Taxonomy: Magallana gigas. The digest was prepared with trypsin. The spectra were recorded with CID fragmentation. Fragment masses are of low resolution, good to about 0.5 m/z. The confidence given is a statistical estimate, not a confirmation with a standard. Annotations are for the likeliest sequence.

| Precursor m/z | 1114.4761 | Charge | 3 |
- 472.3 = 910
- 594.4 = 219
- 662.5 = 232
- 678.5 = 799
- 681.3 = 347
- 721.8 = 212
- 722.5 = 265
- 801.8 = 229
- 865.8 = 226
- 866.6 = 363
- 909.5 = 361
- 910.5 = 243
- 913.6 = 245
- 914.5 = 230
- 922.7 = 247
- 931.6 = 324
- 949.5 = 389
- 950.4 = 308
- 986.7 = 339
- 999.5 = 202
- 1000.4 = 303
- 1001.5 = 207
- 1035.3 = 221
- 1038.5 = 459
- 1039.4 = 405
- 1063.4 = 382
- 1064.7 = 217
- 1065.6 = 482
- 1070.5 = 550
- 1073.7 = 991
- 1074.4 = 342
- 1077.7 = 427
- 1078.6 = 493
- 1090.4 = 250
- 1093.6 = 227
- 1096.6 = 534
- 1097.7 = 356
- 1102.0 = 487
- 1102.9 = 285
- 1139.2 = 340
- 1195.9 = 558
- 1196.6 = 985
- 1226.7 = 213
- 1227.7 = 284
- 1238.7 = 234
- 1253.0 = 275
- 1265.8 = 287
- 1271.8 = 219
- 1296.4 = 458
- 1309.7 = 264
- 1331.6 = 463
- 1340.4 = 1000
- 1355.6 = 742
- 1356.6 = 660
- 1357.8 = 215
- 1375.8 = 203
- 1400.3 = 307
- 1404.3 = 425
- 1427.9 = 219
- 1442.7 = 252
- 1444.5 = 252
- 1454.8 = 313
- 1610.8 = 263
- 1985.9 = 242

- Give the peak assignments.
  y5 at 594.4; y6 +S at 681.3; y8 +DI at 909.5; y9 +E at 1038.5; y12 +PGY at 1355.6; y12^2 at 678.5; y13 +S at 1442.7; y13^2 at 721.8; y14^2 +C[Carbamidomethyl] at 801.8; y15^2 +Q at 865.8; y16^2 +L at 922.7; y17^2 +Q at 986.7; y23^2 at 1340.4; b10 at 949.5; b11 +N at 1063.4; y16-H2O^2 at 913.6; b23-H2O^2 at 1265.8; b27-H2O^2 at 1444.5; y8 M+1 at 910.5; y12 M+1 at 1356.6

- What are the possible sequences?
  TTETTGASSLNM[Oxidation]C[Carbamidomethyl]QLQC[Carbamidomethyl]SPGYEDISGTC[Carbamidomethyl]EK (90%)

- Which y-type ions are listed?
  y5, y6, y8, y9, y12, y13, y14, y15, y16, y17 and y23.